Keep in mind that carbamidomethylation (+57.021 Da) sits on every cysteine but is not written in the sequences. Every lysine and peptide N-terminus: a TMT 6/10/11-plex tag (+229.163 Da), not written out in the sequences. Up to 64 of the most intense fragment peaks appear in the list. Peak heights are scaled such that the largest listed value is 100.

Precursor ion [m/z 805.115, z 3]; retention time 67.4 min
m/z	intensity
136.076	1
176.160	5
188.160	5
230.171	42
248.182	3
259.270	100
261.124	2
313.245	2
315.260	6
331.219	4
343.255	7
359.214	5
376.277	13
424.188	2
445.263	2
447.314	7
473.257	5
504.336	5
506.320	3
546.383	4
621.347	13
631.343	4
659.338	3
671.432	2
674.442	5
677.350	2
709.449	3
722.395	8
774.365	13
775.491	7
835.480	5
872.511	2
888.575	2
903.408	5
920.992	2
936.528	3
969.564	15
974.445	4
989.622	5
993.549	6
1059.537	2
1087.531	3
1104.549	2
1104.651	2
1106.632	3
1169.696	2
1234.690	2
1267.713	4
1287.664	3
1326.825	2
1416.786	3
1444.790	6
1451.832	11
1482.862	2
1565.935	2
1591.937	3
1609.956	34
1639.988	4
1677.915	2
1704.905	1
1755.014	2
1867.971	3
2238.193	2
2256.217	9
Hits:
- ENWN(deam)EALKPYYVAK (99%)
Elemental formula: C105[13C]12H176N21[15N]3O30 | Calculated monoisotopic mass: 2412.3298 Da | Bonds covered: 13 of 13 | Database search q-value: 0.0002 | Protein: Uncharacterized sugar epimerase YhfK (yhfK, O07609) | Location: 120-133
Fragment ions: 136.076 = Imm-Y; 230.171 = intact tag; 331.219 = a1+; 359.214 = b1+; 376.277 = y1+; 424.188 = internal PYY; 445.263 = a2+; 447.314 = y2+; 473.257 = b2+; 546.383 = y3+; 631.343 = a3+; 659.338 = b3+; 671.432 = internal EALK; 709.449 = y4+; 774.365 = b4+; 872.511 = y5+; 903.408 = b5+; 969.564 = y6+; 974.445 = b6+; 1059.537 = a7+; 1087.531 = b7+; 1326.825 = y7+; 1416.786 = a8+; 1444.790 = b8+; 1639.988 = y10+; 1704.905 = b10+; 1755.014 = y11+; 1867.971 = b11+

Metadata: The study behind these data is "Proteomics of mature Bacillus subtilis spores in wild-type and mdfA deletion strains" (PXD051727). Sample source (organism): Bacillus subtilis PY79. The protein sample was treated with trypsin for digestion. Source instrument: Orbitrap Fusion.